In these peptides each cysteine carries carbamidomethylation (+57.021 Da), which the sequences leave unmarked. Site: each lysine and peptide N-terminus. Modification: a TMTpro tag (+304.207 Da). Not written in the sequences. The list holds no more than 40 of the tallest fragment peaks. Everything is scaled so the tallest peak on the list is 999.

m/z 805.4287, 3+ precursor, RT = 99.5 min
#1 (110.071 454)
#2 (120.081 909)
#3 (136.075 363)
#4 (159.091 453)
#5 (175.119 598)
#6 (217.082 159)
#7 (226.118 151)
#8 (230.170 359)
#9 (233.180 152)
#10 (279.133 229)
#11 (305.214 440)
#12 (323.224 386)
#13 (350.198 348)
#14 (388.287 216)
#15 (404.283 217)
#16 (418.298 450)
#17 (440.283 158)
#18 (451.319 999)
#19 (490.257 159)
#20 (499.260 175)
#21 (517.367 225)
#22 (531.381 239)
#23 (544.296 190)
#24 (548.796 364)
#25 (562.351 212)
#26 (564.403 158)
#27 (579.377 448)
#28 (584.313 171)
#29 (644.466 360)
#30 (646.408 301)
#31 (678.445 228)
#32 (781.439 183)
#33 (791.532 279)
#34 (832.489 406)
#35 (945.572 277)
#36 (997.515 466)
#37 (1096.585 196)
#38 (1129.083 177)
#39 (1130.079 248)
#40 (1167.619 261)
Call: LVEWIIVQ[Deamidated]CGPDVGRPDR
Conf.: 0.75
Other contenders: nothing close
Observed mass: 2413.264 Da
Fragment ions: Imm-W 159.091; y1 175.119; tag ion 305.214; y6++ 350.198; b1 418.298; b2 517.367; b3 646.408; b4 832.489; b5 945.572

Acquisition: Species of origin: Homo sapiens. Proteolysis: trypsin. Fragment spectra were generated by HCD and measured on Orbitrap Exploris 480.